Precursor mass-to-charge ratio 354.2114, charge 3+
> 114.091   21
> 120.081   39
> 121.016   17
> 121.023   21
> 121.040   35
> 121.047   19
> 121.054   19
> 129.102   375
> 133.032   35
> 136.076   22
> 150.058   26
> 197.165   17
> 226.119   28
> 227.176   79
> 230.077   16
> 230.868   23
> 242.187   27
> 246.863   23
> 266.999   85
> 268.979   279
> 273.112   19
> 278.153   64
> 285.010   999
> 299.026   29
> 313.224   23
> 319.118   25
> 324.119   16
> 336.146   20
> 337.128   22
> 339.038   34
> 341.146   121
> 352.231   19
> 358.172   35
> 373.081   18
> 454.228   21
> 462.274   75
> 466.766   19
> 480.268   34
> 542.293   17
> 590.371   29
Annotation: y1 +M at 150.058; y2 +K at 278.153; y4 +AL at 462.274; y5 +K at 590.371; y6 2+ +L at 352.231; y8 2+ +ND at 466.766; b3 +KND at 358.172; b2-NH3 at 226.119; b3-NH3 at 341.146; b4-NH3 at 454.228
Ranked matches:
* KNDLKALKM | confident
Calculated mass: 1059.6111 Da
Error: +1.2 ppm
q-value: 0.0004
Protein match: Deoxynucleotidyltransferase terminal-interacting protein 2 (DNTTIP2, Q5QJE6)
Location: 658-666
Species: Homo sapiens
Observed mass: 1059.612 Da
Residues whose order the peaks leave open: N2-D3, A6-L7

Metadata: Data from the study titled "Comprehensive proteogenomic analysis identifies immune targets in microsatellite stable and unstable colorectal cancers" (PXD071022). The analysed material came from Homo sapiens. Experimental condition: material: primary tumor tissue (colon); clinical group: colorectal adenocarcinoma; extract: HLA class I peptides (W6/32 immunoprecipitation). Proteolytic digestion was not part of the sample preparation. These spectra were measured on Orbitrap Ascend.